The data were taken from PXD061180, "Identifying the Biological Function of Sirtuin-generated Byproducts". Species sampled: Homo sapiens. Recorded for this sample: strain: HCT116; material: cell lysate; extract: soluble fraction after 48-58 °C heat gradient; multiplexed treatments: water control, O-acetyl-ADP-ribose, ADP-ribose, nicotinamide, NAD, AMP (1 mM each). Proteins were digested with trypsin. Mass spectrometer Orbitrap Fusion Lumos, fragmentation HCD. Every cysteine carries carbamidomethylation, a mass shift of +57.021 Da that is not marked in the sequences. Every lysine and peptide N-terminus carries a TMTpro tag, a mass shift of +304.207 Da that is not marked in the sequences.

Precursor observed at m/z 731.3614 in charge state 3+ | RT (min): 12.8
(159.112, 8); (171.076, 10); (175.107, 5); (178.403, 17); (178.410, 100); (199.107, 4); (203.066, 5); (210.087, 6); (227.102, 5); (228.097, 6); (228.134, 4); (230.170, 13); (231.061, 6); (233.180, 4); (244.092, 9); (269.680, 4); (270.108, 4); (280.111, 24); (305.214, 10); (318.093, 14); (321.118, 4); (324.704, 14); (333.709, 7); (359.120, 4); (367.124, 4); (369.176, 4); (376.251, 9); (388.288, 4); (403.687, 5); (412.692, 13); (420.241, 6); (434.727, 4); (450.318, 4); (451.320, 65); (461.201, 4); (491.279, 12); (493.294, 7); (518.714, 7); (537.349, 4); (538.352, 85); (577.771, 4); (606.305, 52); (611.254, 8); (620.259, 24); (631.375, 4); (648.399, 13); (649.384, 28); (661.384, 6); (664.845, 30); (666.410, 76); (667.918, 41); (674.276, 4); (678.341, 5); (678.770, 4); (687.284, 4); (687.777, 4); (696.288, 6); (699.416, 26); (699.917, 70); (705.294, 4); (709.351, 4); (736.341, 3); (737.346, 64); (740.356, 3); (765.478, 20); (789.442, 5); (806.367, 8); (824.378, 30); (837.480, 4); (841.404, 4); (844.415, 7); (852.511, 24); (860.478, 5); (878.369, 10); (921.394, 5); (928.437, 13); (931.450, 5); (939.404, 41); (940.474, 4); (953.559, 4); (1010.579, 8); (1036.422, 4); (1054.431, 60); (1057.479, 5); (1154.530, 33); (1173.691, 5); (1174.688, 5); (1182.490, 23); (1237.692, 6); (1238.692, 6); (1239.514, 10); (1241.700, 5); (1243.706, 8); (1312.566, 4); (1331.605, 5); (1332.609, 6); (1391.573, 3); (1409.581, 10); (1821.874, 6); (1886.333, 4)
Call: ADDMSDDQGTSVQSK (near certain)
Modifications: only the fixed ones
Molecular formula: C76[13C]14H148N20[15N]4O36S
Mass error: +2.9 ppm
Bond coverage: 14 of 14
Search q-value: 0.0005
Protein's organism: Homo sapiens
Order taken from the database: none
Explained peaks: 203.066 int(SD), 228.134 int(VQ), 231.061 int(DD), 244.092 int(DQ), 269.680 y2++, 305.214 whole tag, 318.093 int(SDD), 324.704 y3-H2O++, 333.709 y3++, 359.120 int(DDQ), 376.251 b1, 451.320 y1, 491.279 b2, 538.352 y2, 606.305 b3, 648.399 y3-H2O, 649.384 y3-NH3, 666.410 y3, 709.351 a4, 737.346 b4, 765.478 y4, 806.367 b5-H2O, 824.378 b5, 852.511 y5, 921.394 b6-H2O, 939.404 b6, 953.559 y6, 1010.579 y7, 1036.422 b7-H2O, 1054.431 b7, 1182.490 b8, 1239.514 b9, 1409.581 b11-H2O